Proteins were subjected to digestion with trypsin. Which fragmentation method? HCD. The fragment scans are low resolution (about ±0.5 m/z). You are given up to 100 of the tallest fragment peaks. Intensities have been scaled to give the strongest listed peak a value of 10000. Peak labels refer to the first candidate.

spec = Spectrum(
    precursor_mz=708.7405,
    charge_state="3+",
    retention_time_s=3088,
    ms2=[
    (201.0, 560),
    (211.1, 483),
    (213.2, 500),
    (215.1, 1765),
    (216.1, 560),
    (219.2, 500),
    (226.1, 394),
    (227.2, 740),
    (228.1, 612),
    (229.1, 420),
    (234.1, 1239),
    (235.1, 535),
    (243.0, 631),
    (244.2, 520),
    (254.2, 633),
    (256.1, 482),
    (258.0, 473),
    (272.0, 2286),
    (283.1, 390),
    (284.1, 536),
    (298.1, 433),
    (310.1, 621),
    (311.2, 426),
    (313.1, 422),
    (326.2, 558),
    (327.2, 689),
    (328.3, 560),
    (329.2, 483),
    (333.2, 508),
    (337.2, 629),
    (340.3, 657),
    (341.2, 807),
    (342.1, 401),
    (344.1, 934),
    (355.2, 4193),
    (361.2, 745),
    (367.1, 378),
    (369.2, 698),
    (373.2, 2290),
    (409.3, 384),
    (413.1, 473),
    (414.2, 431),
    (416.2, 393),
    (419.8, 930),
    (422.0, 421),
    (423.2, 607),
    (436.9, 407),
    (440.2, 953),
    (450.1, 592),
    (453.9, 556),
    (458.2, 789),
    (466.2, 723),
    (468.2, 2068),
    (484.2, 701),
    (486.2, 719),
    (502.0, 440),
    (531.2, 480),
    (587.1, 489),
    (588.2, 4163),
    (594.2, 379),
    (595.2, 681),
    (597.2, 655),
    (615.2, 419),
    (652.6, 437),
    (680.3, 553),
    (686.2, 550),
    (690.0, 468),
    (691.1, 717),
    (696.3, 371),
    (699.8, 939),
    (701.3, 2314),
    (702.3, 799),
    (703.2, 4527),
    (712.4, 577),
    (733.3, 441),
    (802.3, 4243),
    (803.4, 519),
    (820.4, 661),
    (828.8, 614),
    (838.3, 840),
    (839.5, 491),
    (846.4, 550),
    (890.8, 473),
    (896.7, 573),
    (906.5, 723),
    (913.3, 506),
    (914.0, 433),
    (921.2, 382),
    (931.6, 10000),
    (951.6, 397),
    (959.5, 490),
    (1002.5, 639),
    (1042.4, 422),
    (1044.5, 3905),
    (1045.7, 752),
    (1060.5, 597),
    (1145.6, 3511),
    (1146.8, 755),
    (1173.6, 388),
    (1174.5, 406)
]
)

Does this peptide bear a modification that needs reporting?
The answer is no.

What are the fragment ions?
234.1 -> y2 | 333.2 -> y3 | 701.3 -> y7 | 838.3 -> y8 | 419.8 -> y8^2 | 951.6 -> y9 | 284.1 -> b3 | 341.2 -> b4 | 846.4 -> b8 | 959.5 -> b9 | 1060.5 -> b10 | 1173.6 -> b11 | 931.6 -> a9 | 702.3 -> y7 iso1 | 839.5 -> y8 iso1

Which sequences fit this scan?
LGLGKDDFITLIHPSAIVSK
Match probability: 99%

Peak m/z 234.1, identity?
m/z: 234.1 | Ion: y2 | Description: the last 2 residues (SK), charge 1+

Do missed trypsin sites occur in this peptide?
1 altogether: after K5.

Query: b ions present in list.
b3, b4, b8, b9, b10 and b11.